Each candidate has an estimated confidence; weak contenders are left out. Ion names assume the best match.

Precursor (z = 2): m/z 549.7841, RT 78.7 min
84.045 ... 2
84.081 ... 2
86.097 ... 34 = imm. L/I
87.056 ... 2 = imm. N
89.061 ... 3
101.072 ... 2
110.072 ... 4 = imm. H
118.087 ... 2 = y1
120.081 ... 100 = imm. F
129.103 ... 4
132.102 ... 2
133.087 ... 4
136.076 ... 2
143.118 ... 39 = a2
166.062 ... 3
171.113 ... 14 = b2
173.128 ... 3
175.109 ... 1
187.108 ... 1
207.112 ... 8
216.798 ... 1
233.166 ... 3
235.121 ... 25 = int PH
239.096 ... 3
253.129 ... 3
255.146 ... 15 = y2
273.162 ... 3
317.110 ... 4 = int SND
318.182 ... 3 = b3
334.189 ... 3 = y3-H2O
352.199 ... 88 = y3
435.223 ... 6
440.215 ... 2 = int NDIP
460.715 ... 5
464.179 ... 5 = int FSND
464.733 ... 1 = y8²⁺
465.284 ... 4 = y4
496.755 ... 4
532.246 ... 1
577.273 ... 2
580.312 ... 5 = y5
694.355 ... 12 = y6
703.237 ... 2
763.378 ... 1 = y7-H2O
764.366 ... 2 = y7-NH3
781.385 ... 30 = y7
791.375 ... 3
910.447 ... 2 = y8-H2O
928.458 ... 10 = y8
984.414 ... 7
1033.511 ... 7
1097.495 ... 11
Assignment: GLFSNDIPHV
How sure: 99%
Modified residues: none; Calculated monoisotopic mass: 1097.5506 Da; Precursor error: +2.8 ppm; Backbone bonds with an ion: 8 of 9; Source protein: WD repeat-containing protein 36 (WDR36, Q8NI36); Location: 21-30; Species: Homo sapiens; Observed mass: 1097.554 Da; Order not fixed by the main ion series: G1-L2

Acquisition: Sample source (organism): Homo sapiens. Experimental condition: extract: MHC class I immunoprecipitated peptides. No protease digestion was performed before the peptides were measured. MS used: orbitrap.